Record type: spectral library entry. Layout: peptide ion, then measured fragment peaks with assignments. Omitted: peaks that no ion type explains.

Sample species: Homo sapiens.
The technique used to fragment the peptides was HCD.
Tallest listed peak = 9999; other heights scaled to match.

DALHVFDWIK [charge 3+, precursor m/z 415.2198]
86.097(5649) [imm. L/I]
88.040(5781) [a1]
110.072(7245) [imm. H]
120.081(6791) [imm. F]
129.103(1252) [y1-H2O]
130.086(2903) [y1-NH3]
147.113(4912) [y1]
159.076(9999) [a2]
159.092(4045) [imm. W]
187.070(1191) [b2]
223.155(1052) [LH-CO internal]
251.151(5229) [LH internal]
260.196(1572) [y2]
302.112(912) [DW internal]
322.187(1201) [ALH internal]
350.219(964) [LHV internal]
437.218(768) [b4]
446.277(3715) [y3]
449.180(939) [FDW internal]
472.751(4958) [y7^2]
499.231(918) [HVFD internal]
529.299(901) [y8^2]
561.310(1795) [y4]
708.370(2949) [y5]
807.436(3296) [y6]
Match probability: 99%

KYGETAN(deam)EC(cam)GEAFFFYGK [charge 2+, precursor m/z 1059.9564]
120.080(7587) [imm. F]
129.102(9999) [y1-H2O]
130.086(1643) [y1-NH3]
136.075(4482) [imm. Y]
147.112(2761) [y1]
186.123(1815) [y2-H2O]
187.108(564) [y2-NH3]
204.134(6147) [y2]
267.148(1285) [FF-CO internal]
292.165(600) [b2]
295.144(1352) [FF internal]
367.196(8910) [y3]
514.263(4960) [y4]
650.309(1498) [b6]
661.335(2734) [y5]
765.338(2512) [b7]
808.398(1328) [y6]
879.434(709) [y7]
1051.458(1107) [p-NH3^2]
1225.521(1367) [y10]
1311.494(1313) [b12]
1354.562(1600) [y11]
1458.555(1346) [b13]
1469.580(1483) [y12]
1605.623(589) [b14]
1753.679(521) [y15-NH3]
Match probability: 99%